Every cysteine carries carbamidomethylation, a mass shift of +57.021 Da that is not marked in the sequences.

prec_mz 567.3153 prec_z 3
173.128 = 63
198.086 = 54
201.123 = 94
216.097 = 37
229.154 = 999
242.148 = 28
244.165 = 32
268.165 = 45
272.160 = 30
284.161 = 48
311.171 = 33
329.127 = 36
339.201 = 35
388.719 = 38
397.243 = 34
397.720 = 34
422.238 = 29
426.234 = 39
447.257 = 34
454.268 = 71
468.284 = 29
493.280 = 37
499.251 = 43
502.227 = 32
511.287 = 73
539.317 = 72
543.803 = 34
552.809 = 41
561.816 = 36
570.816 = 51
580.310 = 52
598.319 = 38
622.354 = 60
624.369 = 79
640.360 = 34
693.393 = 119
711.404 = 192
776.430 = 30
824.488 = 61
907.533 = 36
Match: ISPVAATAISTIQSMPL [very high]
Calculated monoisotopic mass: 1698.9226 Da | Matched intensity: 71% | Cleavages seen: 8 of 16 | Precursor neutral mass: 1698.924 Da
Peak labels: y2 229.154; b8 711.404; b8-H2O 693.393; b2 201.123; internal PVAATA 511.287; b6 539.317; a2 173.128; b9 824.488; b7-H2O 622.354; internal QS-H2O 198.086; internal SPV 284.161; internal PVA 268.165; internal QS 216.097; internal PVAA 339.201; b7 640.360; b4 397.243; internal AIS 272.160; b5 468.284; internal IQ 242.148

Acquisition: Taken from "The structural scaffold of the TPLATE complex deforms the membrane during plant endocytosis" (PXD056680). This sample is of Arabidopsis thaliana origin. Digested with trypsin.